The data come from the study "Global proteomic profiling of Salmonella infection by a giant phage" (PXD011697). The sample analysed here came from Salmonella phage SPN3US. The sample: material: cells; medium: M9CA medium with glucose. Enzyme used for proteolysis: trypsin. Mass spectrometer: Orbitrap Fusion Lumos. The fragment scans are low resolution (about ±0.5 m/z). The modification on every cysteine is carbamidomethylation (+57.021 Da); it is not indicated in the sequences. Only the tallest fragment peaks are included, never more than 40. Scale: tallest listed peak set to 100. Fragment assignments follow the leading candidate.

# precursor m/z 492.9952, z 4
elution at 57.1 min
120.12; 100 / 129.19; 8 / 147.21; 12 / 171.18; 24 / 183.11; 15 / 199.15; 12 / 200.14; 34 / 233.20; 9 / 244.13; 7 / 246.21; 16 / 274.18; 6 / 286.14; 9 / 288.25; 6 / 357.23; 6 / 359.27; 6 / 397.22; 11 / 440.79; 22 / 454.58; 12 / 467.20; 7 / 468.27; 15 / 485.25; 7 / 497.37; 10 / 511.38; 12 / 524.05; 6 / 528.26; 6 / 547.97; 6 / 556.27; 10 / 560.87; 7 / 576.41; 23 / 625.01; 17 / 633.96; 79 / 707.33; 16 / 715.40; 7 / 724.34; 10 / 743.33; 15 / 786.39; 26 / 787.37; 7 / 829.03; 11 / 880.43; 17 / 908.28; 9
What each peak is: 120.12 = imm F, 633.96 = y11++, 200.14 = b2+, 576.41 = y10++, 440.79 = y7++, 625.01 = y11-H2O++, 880.43 = y7+, 246.21 = y2+, 707.33 = y12++, 183.11 = b2-NH3+, 468.27 = b5-NH3+, 743.33 = y6+ or y13++, 147.21 = y1+, 829.03 = y15++, 497.37 = y8++, 556.27 = b6+, 129.19 = y1-H2O+, 485.25 = b5+, 467.20 = b5-H2O+, 359.27 = y3+, 547.97 = y9++
Call: AQLGDAFN(+0.98)GTIHCSHIVK, 98%
Modified residues: deamidation on N8 | Theoretical neutral mass: 1967.9523 Da | Error: -0.3 ppm | Cleavages seen: 12 of 17 | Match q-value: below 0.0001 | From protein: Uncharacterized protein (SPN3US_0022, G5DEB5) | Protein positions: 448-465 | Species: Salmonella phage | Neutral mass: 1967.952 Da